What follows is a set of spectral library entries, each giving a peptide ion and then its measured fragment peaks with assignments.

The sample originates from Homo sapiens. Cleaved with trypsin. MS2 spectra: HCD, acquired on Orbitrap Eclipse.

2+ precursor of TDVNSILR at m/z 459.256
84.044=26, 84.080=36, 86.096=100 "imm L/I", 88.039=6 "imm D", 101.070=11
102.054=14, 104.052=9, 110.071=41, 115.086=7, 116.070=9
120.080=42, 127.086=9, 129.065=9, 129.101=26, 130.086=22
136.075=32, 143.117=13, 147.112=17, 149.044=10, 157.096=6
158.092=13 "y1-NH3", 159.091=5, 171.076=9, 173.127=11, 175.118=47 "y1"
181.598=11, 183.112=9, 185.164=7, 187.107=10, 187.143=6
189.086=12 "a2", 197.127=7, 199.179=7, 201.122=60, 215.138=13
217.081=21 "b2", 221.083=17, 225.042=12, 229.118=16, 229.154=26
244.166=8, 271.176=8 "y2-NH3", 272.123=7, 272.171=8, 281.050=7
288.201=13 "y2", 290.112=11, 295.103=12, 343.198=6, 369.120=8
401.286=8 "y3", 450.253=8 "precursor-H2O++", 450.743=8 "precursor-NH3++", 451.238=8, 529.345=6
543.288=9, 544.290=11, 548.316=12, 561.298=15, 602.359=19 "y5"
690.341=26, 701.427=16 "y6", 702.440=6, 819.434=8
Estimated probability: 98%

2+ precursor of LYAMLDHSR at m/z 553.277
84.044=3, 84.081=4, 85.010=4, 86.096=34 "imm L/I", 92.016=5
104.052=4 "imm M", 110.071=19 "imm H", 115.021=8, 115.086=3, 120.081=3
127.086=9, 129.102=11, 136.075=100 "imm Y", 147.112=3, 158.092=5 "y1-NH3"
160.043=6, 175.090=7 "int. AM-CO", 175.119=18 "y1", 178.053=10, 179.037=3
181.584=7, 181.604=3, 192.015=6, 203.084=4 "int. AM", 207.113=7 "int. YA-CO"
210.025=7, 225.098=7 "int. HS", 235.108=6 "int. YA", 249.160=75 "a2", 249.190=2
253.093=6 "int. DH", 256.107=2, 262.151=9 "y2", 277.155=37 "b2", 280.067=4
283.024=9, 285.020=5, 314.164=2 "y5++", 321.163=3, 348.192=17 "b3"
355.052=3, 379.685=5 "y6++", 381.201=4 "y3-H2O", 382.185=5 "y3-NH3", 399.210=48 "y3"
415.204=14 "y7++", 437.182=6, 450.727=4, 496.735=14 "y8++", 514.237=20 "y4"
535.057=7, 536.046=5, 540.258=3, 544.280=5, 544.771=4
598.355=2, 627.322=31 "y5", 661.353=3, 758.361=29 "y6", 811.386=4 "y7-H2O"
812.370=4 "y7-NH3", 829.399=70 "y7", 863.471=3, 992.461=11 "y8"
Estimated probability: 99%

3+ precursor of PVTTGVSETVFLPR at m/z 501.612
101.071=5, 102.055=6 "imm E", 110.071=16, 120.081=41 "imm F", 129.102=22
130.086=11, 136.076=23, 147.113=15, 158.093=5 "y1-NH3", 159.092=9
169.134=26 "a2", 173.128=24 "int. VT-CO", 175.119=15 "y1", 181.575=7, 181.595=39
185.165=7, 197.128=13 "b2", 199.181=6, 201.123=15 "int. VT", 213.160=5
215.139=5, 217.082=7 "int. SE", 227.176=7, 233.165=8, 240.135=6 "int. TGV-H2O"
242.115=5, 255.145=17 "y2-NH3", 258.145=6 "int. TGV", 266.666=7 "y4++", 272.172=24 "y2"
280.166=8 "b3-H2O", 294.183=6, 298.177=7 "b3", 300.120=10, 325.187=7
366.725=5 "y6++", 385.257=17 "y3", 422.241=11 "y7-H2O++", 427.719=10, 430.892=8
436.723=9, 438.237=5 "b5-H2O", 452.751=8, 456.244=11 "b5", 477.252=30
483.234=5, 493.277=11, 495.611=13 "precursor-H2O+++", 495.946=14 "precursor-H2O+++ M+1", 527.323=6 "a6"
532.326=100 "y4", 537.307=5 "b6-H2O", 555.314=14 "b6", 564.315=13, 631.393=18 "y5"
727.383=9, 732.442=15 "y6", 750.185=7, 750.358=10, 771.389=7 "b8"
801.466=5, 854.431=15 "b9-H2O", 872.439=10 "b9", 904.490=8
Estimated probability: 99%